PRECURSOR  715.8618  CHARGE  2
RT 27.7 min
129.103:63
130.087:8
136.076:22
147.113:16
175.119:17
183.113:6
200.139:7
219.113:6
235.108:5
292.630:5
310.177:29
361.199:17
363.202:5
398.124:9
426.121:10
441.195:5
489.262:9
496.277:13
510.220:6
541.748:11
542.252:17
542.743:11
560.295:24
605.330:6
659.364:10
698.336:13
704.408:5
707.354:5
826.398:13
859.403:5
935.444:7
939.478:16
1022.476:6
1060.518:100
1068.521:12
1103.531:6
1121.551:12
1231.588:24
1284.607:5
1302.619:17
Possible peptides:
1) KAYELQSDSVYK, 99%
Calculated monoisotopic mass: 1429.7089 Da
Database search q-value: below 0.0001
From protein: Nebulin (Neb, A0A571BF58)
Residues: 4098-4109
Organism: Mus musculus
Order taken from the database: S7-D8
Peaks accounted for:
129.103:63 <y1-H2O>
130.087:8 <y1-NH3>
136.076:22 <imm Y>
147.113:16 <y1>
175.119:17 <unknown>
183.113:6 <b2-NH3>
200.139:7 <b2>
219.113:6 <unknown>
235.108:5 <int. AY>
292.630:5 <unknown>
310.177:29 <y2>
361.199:17 <unknown>
363.202:5 <b3>
398.124:9 <unknown>
426.121:10 <unknown>
441.195:5 <unknown>
489.262:9 <unknown>
496.277:13 <y4>
510.220:6 <unknown>
541.748:11 <unknown>
542.252:17 <unknown>
542.743:11 <unknown>
560.295:24 <unknown>
605.330:6 <b5>
659.364:10 <unknown>
698.336:13 <y6>
704.408:5 <unknown>
707.354:5 <precursor-NH3++>
826.398:13 <y7>
859.403:5 <unknown>
935.444:7 <b8>
939.478:16 <y8>
1022.476:6 <b9>
1060.518:100 <unknown>
1068.521:12 <y9>
1103.531:6 <b10-H2O>
1121.551:12 <b10>
1231.588:24 <y10>
1284.607:5 <b11>
1302.619:17 <y11>

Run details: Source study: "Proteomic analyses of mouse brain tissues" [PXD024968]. Species sampled: Mus musculus. Peptides were produced with trypsin as the protease. Run on Q Exactive HF, fragmented with HCD.